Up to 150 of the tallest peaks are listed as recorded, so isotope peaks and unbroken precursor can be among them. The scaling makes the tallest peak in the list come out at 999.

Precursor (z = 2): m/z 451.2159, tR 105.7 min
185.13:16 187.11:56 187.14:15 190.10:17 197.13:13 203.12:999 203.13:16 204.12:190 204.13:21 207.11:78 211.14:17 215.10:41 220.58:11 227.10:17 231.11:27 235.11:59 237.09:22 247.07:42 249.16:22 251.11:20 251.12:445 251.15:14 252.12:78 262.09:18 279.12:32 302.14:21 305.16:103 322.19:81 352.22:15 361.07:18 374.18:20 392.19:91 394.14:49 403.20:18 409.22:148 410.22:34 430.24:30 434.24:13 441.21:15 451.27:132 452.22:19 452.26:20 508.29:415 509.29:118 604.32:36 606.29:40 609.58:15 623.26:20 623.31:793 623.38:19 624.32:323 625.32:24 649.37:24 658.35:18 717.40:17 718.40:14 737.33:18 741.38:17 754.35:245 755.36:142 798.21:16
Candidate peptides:
#1 FMDVSFR (confident, 99%)
Modified residues: none; Calculated monoisotopic mass: 900.4164 Da; Error: +1.0 ppm; Explained intensity: 64%; Protein: Oxaloacetate decarboxylase, alpha subunit (oadA, Q8KE56); Position in protein: 6-12; Taxon: Chlorobaculum tepidum; Precursor neutral mass: 900.417 Da; Order not fixed by the main ion series: F6-R7
Peak assignments:
623.31 y5
251.12 a2
508.29 y4
624.32 y5 M+1
754.35 y6
409.22 y3
755.36 y6 M+1
509.29 y4 M+1
305.16 y2-NH3
392.19 y3-NH3
322.19 y2
252.12 a2 M+1
207.11 int. SF-CO
235.11 int. SF
187.11 int. VS
394.14 b3
247.07 int. MD
215.10 int. DV
606.29 y5-NH3
410.22 y3 M+1
279.12 b2
625.32 y5 M+2
302.14 int. DVS
737.33 y6-NH3

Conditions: The sample was prepared from Chlorobaculum tepidum TLS. Experimental condition: material: whole cell lysate; time: 40 hours post incubation. Digested with trypsin. These are HCD spectra.